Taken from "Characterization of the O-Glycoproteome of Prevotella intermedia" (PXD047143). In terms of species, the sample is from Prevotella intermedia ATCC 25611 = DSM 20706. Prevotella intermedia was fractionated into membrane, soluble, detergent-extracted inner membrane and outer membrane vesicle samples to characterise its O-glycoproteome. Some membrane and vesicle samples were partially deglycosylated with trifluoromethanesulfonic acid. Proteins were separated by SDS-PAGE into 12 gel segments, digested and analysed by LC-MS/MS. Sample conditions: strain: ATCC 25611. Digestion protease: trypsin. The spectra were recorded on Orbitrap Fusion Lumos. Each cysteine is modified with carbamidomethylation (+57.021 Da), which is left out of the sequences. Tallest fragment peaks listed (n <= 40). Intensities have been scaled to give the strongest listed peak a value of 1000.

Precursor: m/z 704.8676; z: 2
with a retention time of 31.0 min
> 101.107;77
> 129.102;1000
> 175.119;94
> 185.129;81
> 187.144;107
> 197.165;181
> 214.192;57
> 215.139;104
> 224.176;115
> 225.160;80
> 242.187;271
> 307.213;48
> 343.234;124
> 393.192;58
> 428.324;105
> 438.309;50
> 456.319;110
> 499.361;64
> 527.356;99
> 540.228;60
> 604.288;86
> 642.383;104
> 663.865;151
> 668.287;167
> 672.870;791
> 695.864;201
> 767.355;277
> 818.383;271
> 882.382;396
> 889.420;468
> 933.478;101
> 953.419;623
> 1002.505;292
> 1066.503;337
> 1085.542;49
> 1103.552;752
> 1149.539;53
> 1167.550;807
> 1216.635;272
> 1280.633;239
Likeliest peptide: KLTLADVQM(+15.99)SMR
Posterior probability: 80%
Could also be: KLTLADVQMSM(+15.99)R (prob. 15%)
The doubt is over which residue is modified.
Measured neutral mass: 1407.721 Da
Annotation, assuming the first:
> 101.107;77 [a1]
> 129.102;1000 [none]
> 175.119;94 [y1]
> 185.129;81 [int LA]
> 187.144;107 [int LT-CO]
> 197.165;181 [none]
> 214.192;57 [a2]
> 215.139;104 [int LT]
> 224.176;115 [b2-H2O]
> 225.160;80 [b2-NH3]
> 242.187;271 [b2]
> 307.213;48 [none]
> 343.234;124 [b3]
> 393.192;58 [y3]
> 428.324;105 [a4]
> 438.309;50 [b4-H2O]
> 456.319;110 [b4]
> 499.361;64 [a5]
> 527.356;99 [b5]
> 540.228;60 [y4]
> 604.288;86 [y5-CH4SO]
> 642.383;104 [b6]
> 663.865;151 [none]
> 668.287;167 [y5]
> 672.870;791 [parent-CH4SO 2+]
> 695.864;201 [parent-H2O 2+]
> 767.355;277 [y6]
> 818.383;271 [y7-CH4SO]
> 882.382;396 [y7]
> 889.420;468 [y8-CH4SO]
> 933.478;101 [none]
> 953.419;623 [y8]
> 1002.505;292 [y9-CH4SO]
> 1066.503;337 [y9]
> 1085.542;49 [none]
> 1103.552;752 [y10-CH4SO]
> 1149.539;53 [y10-H2O]
> 1167.550;807 [y10]
> 1216.635;272 [y11-CH4SO]
> 1280.633;239 [y11]